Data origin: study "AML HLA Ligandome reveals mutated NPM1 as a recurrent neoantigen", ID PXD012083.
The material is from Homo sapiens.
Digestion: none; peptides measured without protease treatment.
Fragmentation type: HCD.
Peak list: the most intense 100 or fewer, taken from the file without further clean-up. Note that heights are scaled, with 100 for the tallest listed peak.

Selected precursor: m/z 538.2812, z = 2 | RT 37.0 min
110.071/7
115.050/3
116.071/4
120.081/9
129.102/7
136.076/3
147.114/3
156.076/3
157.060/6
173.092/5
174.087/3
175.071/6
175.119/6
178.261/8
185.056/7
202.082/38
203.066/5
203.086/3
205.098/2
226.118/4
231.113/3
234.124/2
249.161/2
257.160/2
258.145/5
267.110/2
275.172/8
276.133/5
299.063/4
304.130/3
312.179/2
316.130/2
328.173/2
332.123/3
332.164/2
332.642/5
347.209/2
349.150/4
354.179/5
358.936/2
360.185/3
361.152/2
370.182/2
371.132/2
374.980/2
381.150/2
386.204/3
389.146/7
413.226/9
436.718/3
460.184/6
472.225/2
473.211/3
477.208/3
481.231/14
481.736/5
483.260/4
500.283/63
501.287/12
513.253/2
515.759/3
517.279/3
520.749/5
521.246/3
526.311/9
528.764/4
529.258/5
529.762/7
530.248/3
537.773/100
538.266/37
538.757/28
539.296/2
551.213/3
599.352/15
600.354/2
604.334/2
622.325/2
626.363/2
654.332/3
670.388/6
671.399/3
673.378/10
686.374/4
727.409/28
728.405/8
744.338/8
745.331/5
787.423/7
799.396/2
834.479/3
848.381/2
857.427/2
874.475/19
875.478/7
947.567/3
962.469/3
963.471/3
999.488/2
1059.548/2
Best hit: SNFGAVPQQK, secure
PTMs: none; Precursor error: +1.9 ppm; Cleavages seen: 7 of 9; Protein: Transcription factor E2F6 (E2F6, O75461); Taxon: Homo sapiens; Precursor neutral mass: 1074.548 Da; Order taken from the database: S1-N2, P7-Q8
Fragment assignments:
- 120.081: Imm-F
- 129.102: y1-H2O
- 147.114: y1
- 174.087: a2
- 185.056: b2-NH3
- 202.082: b2
- 203.086: b2 M+1
- 205.098: internal FG
- 226.118: internal PQ
- 257.160: y2-H2O
- 258.145: y2-NH3
- 275.172: y2
- 276.133: internal FGA
- 332.123: b3-NH3
- 349.150: b3
- 354.179: internal PQQ
- 386.204: y3-NH3
- 389.146: b4-NH3
- 460.184: b5-NH3
- 477.208: b5
- 483.260: y4-NH3
- 500.283: y4
- 501.287: y4 M+1
- 529.762: parent-NH3++
- 599.352: y5
- 600.354: y5 M+1
- 670.388: y6
- 727.409: y7
- 874.475: y8
- 875.478: y8 M+1
Apparently also in the isolation window: DSSNFITHR [z=2] - y1 175.119, b2 203.066, y2 312.179, y3 413.226, y4 526.311, b5 551.213, y5 673.378, y6 787.423